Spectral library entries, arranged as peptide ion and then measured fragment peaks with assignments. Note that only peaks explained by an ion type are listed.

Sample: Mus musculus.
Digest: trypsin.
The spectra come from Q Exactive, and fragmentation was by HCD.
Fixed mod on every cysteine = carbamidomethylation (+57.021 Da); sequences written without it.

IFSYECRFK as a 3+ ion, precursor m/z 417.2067
102.056 (I=23) "E immonium"
120.081 (I=999) "F immonium"
129.103 (I=201) "y1-H2O"
130.087 (I=81) "y1-NH3"
136.076 (I=357) "Y immonium"
147.113 (I=136) "y1"
207.113 (I=179) "internal-FS-CO"
223.108 (I=541) "internal-SY-CO"
233.166 (I=280) "a2"
235.109 (I=97) "internal-FS"
251.104 (I=105) "internal-SY"
261.160 (I=64) "b2"
265.119 (I=26) "internal-YE-CO"
293.113 (I=20) "internal-YE"
294.182 (I=25) "y2"
361.177 (I=27) "y5-H2O(2+)"
370.181 (I=75) "y5(2+)"
442.707 (I=14) "y6-H2O(2+)"
446.185 (I=16) "internal-ECR"
450.283 (I=24) "y3"
451.715 (I=264) "y6(2+)"
486.224 (I=68) "y7-H2O(2+)"
486.719 (I=16) "y7-NH3(2+)"
495.230 (I=613) "y7(2+)"
559.765 (I=85) "y8-H2O(2+)"
560.257 (I=22) "y8-NH3(2+)"
568.764 (I=369) "y8(2+)"
592.307 (I=24) "y4-H2O"
593.286 (I=16) "y4-NH3"
610.315 (I=280) "y4"
721.351 (I=66) "y5-H2O"
722.333 (I=53) "y5-NH3"
739.357 (I=440) "y5"
902.421 (I=214) "y6"
989.457 (I=138) "y7"
Reliability: 99%